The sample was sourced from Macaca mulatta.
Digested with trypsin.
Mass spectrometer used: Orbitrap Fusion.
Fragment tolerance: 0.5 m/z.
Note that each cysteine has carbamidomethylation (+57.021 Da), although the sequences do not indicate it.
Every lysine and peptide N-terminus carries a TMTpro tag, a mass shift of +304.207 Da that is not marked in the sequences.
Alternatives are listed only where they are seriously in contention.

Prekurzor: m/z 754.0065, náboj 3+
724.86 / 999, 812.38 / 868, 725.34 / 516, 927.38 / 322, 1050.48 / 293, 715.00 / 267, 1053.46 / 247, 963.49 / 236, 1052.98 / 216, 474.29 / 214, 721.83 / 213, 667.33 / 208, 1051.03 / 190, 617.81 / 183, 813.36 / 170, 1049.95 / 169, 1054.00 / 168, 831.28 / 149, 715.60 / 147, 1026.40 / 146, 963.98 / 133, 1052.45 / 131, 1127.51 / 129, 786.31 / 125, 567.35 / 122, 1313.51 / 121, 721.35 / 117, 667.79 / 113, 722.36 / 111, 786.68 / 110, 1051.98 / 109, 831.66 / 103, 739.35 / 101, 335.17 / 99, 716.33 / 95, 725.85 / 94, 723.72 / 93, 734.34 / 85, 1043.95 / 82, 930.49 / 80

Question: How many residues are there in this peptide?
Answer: Its length is 15 residues.

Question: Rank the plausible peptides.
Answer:
#1 RNNEEWTVDSCTECR (confidence 0.99)

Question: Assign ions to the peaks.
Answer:
- 335.17: y2
- 474.29: b5^2
- 567.35: b6^2
- 617.81: b7^2
- 667.33: b8^2
- 721.83: y11^2
- 724.86: b9^2
- 725.34: y5
- 786.31: y12^2
- 812.38: y6
- 813.36: y6 13C
- 927.38: y7
- 930.49: b5-NH3
- 963.49: b13^2
- 1026.40: y8
- 1043.95: b14^2
- 1127.51: y9
- 1313.51: y10

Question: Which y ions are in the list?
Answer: y2, y5, y6, y7, y8, y9, y10, y11 and y12.

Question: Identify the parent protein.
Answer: Thrombospondin-1 (EGK_17345, G7MWM2), residues 326 to 340; it is shared, with other genes numbering 1.